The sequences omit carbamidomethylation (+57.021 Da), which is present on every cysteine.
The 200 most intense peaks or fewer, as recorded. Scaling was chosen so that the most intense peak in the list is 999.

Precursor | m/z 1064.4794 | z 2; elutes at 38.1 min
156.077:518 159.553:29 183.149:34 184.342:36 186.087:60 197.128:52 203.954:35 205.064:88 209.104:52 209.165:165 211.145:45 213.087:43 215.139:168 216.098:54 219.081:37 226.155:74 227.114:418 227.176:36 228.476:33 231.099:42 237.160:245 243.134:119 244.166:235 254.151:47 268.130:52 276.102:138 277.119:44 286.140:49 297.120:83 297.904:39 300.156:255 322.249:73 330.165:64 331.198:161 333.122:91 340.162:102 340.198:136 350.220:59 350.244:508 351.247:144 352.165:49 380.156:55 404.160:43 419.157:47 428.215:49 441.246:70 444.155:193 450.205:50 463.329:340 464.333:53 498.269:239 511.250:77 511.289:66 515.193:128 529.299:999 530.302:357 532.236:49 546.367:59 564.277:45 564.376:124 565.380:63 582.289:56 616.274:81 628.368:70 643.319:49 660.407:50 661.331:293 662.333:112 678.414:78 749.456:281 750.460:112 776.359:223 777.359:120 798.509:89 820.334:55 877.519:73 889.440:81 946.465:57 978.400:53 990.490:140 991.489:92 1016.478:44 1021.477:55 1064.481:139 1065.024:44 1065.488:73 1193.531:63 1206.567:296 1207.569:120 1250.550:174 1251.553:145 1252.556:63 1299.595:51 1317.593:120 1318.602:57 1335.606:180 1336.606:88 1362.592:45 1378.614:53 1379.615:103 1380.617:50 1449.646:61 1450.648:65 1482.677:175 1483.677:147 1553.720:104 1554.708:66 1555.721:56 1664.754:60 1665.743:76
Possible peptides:
#1 IEGAGM(+15.99)AFESETIDYGTIAH - confident, 99%
Bonds covered: 16 of 19 | From protein: DUF1573 domain-containing protein (Fjoh_1722, A5FJ62) | Position in protein: 36-55 | Observed mass: 2126.944 Da
Peaks accounted for: 156.077 (y1) | 186.087 (internal GAG) | 209.104 (y2-H2O) | 215.139 (a2) | 227.114 (y2) | 243.134 (b2) | 276.102 (internal AGM(+15.99)) | 300.156 (b3) | 330.165 (internal TID) | 333.122 (internal GAGM(+15.99)) | 340.198 (y3) | 428.215 (b5) | 441.246 (y4) | 498.269 (y5) | 511.250 (b6-CH4SO) | 582.289 (b7-CH4SO) | 643.319 (y6-H2O) | 661.331 (y6) | 662.333 (y6 M+1) | 776.359 (y7) | 777.359 (y7 M+1) | 889.440 (y8) | 990.490 (y9) | 991.489 (y9 M+1) | 1064.481 (prec^2+) | 1206.567 (y11) | 1207.569 (y11 M+1) | 1317.593 (y12-H2O) | 1318.602 (y12-H2O M+1) | 1335.606 (y12) | 1336.606 (y12 M+1) | 1482.677 (y13) | 1483.677 (y13 M+1) | 1553.720 (y14)

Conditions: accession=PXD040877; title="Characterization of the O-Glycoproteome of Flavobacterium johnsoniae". The sample is from Flavobacterium johnsoniae UW101. The protein sample was treated with trypsin for digestion. Acquisition instrument: Orbitrap Fusion Lumos.